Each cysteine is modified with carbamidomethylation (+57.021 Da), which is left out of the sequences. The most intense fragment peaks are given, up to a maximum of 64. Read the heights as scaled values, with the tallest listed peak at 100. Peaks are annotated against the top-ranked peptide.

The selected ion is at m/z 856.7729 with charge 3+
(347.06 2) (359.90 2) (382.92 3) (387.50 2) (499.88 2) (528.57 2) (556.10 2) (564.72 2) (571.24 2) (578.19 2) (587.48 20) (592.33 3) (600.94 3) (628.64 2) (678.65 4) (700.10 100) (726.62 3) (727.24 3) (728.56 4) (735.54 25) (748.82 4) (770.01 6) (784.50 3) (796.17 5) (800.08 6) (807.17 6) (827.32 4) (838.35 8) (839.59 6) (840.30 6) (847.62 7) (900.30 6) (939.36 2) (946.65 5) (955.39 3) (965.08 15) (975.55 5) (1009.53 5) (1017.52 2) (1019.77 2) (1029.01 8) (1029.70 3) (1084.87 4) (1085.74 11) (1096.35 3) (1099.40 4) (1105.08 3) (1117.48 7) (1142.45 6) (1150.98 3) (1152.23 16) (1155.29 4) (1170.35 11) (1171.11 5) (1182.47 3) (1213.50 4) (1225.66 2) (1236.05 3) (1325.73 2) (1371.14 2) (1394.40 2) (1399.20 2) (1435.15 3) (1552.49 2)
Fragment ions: {"y9^2+": 587.48, "y12^2+": 700.10, "y13^2+": 735.54, "b19^2+": 1009.53, "y8": 1017.52, "y18^2+": 1029.01, "y19^2+": 1085.74, "b10": 1099.40, "b11-18": 1152.23, "b11": 1170.35}
Likeliest peptide: LTAIIEEAEEAPGARPQLQDAW(+3.99)R
Reliability: 0.35
Alternative assignments: another sequence or form, 0.65

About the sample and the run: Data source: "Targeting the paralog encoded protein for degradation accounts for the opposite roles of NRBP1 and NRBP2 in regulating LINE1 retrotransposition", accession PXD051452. Organism of origin: Homo sapiens. Conditions of this sample: strain: MCF-7; material: cells; extract: immunoprecipitate, in-gel trypsin digest. Enzymatic digestion was performed using trypsin. Fragment m/z values are accurate only to about 0.5.